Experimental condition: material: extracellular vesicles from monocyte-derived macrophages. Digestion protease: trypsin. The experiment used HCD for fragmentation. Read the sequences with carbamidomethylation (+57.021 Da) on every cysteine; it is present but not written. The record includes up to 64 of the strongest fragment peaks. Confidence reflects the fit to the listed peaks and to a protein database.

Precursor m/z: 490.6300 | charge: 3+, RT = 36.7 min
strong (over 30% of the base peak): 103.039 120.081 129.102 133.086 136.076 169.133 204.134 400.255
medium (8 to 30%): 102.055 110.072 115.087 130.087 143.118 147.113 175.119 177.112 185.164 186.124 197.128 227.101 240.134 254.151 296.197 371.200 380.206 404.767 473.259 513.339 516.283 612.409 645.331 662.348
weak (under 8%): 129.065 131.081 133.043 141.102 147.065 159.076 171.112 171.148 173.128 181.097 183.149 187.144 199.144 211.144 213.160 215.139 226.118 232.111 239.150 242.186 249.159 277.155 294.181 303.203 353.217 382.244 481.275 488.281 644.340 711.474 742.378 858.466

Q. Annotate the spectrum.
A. 102.06 is imm E, 120.08 is b2-18^2+, 129.10 is y1-18, 130.09 is y1-17, 136.08 is imm Y, 147.11 is y1, 169.13 is internal PV-28, 171.15 is internal VV-28, 177.11 is b3-17^2+, 183.15 is internal IP-28, 185.16 is internal VI-28, 186.12 is y2-18, 197.13 is internal PV, 199.14 is internal VV, 204.13 is y2, 211.14 is internal IP, 213.16 is internal VI, 227.10 is internal EP, 239.15 is b2-18, 240.13 is b2-17, 242.19 is internal KL, 249.16 is internal LY-28, 254.15 is internal PVG, 277.16 is internal LY, 296.20 is internal PVV, 303.20 is y3, 353.22 is b3-17, 371.20 is b6-18^2+, 380.21 is b6^2+, 382.24 is y4-18, 400.26 is y4, 404.77 is y8^2+, 513.34 is y5, 516.28 is b4-17, 612.41 is y6, 644.34 is b5-18, 645.33 is b5-17, 662.35 is b5, 711.47 is y7, 742.38 is b6-17, 858.47 is b7

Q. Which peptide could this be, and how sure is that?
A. QKLYEPVVIPVGK, probability 99%

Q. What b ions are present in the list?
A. b5, b6 and b7.

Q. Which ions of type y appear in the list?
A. y1, y2, y3, y4, y5, y6, y7 and y8.

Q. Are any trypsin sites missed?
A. No cut occurred after K2, so the count is 1.